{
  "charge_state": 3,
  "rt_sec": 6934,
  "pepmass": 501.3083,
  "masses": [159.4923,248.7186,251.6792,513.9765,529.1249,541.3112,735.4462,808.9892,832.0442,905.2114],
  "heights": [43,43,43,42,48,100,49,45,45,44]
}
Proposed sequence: IRAAEILYQLALK (60%)
Observed mass: 1500.903 Da
Peak labels: b(5) (541.3112), y(6) (735.4462)

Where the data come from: The sample originates from Mus musculus. Proteolytic enzyme: trypsin. Instrument: Orbitrap Exploris 480 (fragmentation by HCD).